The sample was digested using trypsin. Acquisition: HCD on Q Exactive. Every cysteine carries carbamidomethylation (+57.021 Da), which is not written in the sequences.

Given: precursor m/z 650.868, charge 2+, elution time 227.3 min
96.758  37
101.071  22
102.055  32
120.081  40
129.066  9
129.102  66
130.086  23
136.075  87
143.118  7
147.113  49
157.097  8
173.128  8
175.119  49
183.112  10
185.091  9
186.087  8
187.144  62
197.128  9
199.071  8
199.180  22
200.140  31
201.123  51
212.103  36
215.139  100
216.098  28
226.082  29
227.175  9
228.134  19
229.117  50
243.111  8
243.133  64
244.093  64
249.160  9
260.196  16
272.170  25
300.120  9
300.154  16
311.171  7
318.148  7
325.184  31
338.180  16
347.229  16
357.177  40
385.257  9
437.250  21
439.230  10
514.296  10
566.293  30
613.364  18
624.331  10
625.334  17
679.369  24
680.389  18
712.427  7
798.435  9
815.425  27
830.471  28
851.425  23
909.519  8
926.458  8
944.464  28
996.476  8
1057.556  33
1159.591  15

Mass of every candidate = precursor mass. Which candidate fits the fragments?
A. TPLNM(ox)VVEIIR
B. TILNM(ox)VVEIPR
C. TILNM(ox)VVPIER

TILNM(ox)VVEIPR, option B.

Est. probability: 0.99
Ion assignments:
Imm-E 102.055
y1 175.119
a2 187.144
b2-H2O 197.128
b2 215.139
y2 272.170
y3 385.257
y4 514.296
y5 613.364
y6 712.427
Apparently also in the isolation window: NELESFAYSLK, charge 2, m/z 650.82; its peaks: y1 147.113, b2 244.093, y2 260.196, y3 347.229, b3 357.177, y7 815.425, y8 944.464, y9 1057.556